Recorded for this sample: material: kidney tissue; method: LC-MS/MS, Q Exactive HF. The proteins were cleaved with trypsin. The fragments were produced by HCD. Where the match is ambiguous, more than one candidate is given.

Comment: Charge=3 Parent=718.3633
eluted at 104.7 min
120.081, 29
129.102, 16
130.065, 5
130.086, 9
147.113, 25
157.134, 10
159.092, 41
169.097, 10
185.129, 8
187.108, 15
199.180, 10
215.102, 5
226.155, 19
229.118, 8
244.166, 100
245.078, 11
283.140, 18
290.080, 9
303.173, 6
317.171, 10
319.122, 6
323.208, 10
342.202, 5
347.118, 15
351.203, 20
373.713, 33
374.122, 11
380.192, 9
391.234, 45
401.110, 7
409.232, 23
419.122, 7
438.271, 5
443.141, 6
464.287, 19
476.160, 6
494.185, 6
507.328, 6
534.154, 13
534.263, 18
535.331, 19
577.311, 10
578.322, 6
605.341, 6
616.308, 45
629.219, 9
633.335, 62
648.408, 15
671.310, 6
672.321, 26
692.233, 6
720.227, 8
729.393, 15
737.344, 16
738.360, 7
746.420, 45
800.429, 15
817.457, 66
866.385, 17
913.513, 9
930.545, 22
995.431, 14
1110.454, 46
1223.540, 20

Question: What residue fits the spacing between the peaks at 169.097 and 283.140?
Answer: The gap is 114.043, which matches asparagine (N), residue mass 114.043.

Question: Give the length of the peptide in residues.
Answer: 19 residues long.

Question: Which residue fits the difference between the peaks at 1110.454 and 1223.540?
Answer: Between the peaks lies a gap of 113.086, matching leucine or isoleucine (L/I), for which the residue mass is 113.084.

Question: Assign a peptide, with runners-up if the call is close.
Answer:
- PANPPGVLALLDEEC(+57.02)WFPK | 99%

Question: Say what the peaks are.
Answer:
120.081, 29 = F immonium
129.102, 16 = y1-H2O+
130.065, 5 = none
130.086, 9 = y1-NH3+
147.113, 25 = y1+
157.134, 10 = internal LA-CO
159.092, 41 = W immonium
169.097, 10 = b2+
185.129, 8 = internal LA
187.108, 15 = none
199.180, 10 = none
215.102, 5 = none
226.155, 19 = y2-H2O+
229.118, 8 = internal LD
244.166, 100 = y2+
245.078, 11 = internal DE
283.140, 18 = b3+
290.080, 9 = internal EC(+57.02)
303.173, 6 = none
317.171, 10 = none
319.122, 6 = internal C(+57.02)W-CO
323.208, 10 = none
342.202, 5 = internal LLD
347.118, 15 = internal C(+57.02)W
351.203, 20 = internal PPGV
373.713, 33 = none
374.122, 11 = internal DEE
380.192, 9 = b4+
391.234, 45 = y3+
401.110, 7 = internal EEC(+57.02)-H2O
409.232, 23 = none
419.122, 7 = internal EEC(+57.02)
438.271, 5 = internal PGVLA
443.141, 6 = none
464.287, 19 = internal PPGVL
476.160, 6 = internal EC(+57.02)W
494.185, 6 = internal C(+57.02)WF
507.328, 6 = none
534.154, 13 = none
534.263, 18 = b6+
535.331, 19 = none
577.311, 10 = y4+
578.322, 6 = none
605.341, 6 = a7+
616.308, 45 = b7-NH3+
629.219, 9 = none
633.335, 62 = b7+
648.408, 15 = none
671.310, 6 = none
672.321, 26 = none
692.233, 6 = none
720.227, 8 = none
729.393, 15 = b8-NH3+
737.344, 16 = y5+
738.360, 7 = none
746.420, 45 = b8+
800.429, 15 = b9-NH3+
817.457, 66 = b9+
866.385, 17 = y6+
913.513, 9 = b10-NH3+
930.545, 22 = b10+
995.431, 14 = y7+
1110.454, 46 = y8+
1223.540, 20 = y9+

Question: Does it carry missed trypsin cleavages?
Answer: No site was missed.

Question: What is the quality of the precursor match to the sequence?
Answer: The mass error is +0.8 ppm, as the calculated m/z is 718.3627.

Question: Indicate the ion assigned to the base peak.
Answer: The peak at m/z 244.166 comes from y2+, that is, the last 2 residues (PK), charge 1+.

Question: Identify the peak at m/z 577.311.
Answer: Assignment for m/z 577.311: y4+, i.e. the last 4 residues (WFPK), charge 1+.